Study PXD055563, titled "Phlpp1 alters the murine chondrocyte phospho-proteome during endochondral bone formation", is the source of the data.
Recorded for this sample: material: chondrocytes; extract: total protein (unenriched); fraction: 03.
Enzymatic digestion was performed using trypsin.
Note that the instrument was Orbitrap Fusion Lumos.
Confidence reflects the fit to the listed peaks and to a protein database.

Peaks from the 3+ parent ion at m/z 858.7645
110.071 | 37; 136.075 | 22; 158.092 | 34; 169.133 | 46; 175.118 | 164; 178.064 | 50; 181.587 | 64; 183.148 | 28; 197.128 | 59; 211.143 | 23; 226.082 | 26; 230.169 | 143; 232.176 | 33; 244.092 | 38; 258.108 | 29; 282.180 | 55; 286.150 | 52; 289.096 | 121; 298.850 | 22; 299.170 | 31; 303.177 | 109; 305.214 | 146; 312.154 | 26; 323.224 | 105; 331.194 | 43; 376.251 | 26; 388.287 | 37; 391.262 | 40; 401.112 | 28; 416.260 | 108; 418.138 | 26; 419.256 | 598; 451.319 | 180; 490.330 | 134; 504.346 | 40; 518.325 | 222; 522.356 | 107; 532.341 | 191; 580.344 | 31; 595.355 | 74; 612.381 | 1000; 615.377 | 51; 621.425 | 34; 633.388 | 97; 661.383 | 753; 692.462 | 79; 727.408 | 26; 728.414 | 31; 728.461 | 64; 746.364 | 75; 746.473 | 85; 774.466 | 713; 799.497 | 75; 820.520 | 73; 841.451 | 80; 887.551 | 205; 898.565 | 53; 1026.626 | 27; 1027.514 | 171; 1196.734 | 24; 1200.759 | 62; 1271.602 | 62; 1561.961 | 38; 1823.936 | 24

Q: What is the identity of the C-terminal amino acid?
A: The residue is arginine (R).

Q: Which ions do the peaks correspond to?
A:
ion	m/z
y1	175.12
y2	303.18
y3	416.26
y5	612.38
y6	727.41
y7	841.45
y9	1027.51
b1	419.26
b2	532.34
b3	661.38
b4	774.47
b5	887.55
y1-NH3	158.09
y2-NH3	286.15
y5-NH3	595.36
a1	391.26
a2	504.35
a3	633.39
a4	746.47
internal PV-CO	169.13
internal PV	197.13
internal EN-H2O	226.08
internal EN	244.09
internal QE	258.11
internal C[Carbamidomethyl]Q	289.10
internal DPV	312.15
internal C[Carbamidomethyl]QE	418.14
cleaved tag	305.21

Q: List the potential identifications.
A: [TMTpro]-NIELIC[Carbamidomethyl]QENEGENDPVLQR - 99%

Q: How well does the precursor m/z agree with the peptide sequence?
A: m/z calculated: 858.7645. Resulting error: 0.0 ppm.

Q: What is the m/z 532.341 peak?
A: That's b2 at m/z 532.341, in other words the first 2 residues (NI), charge 1+.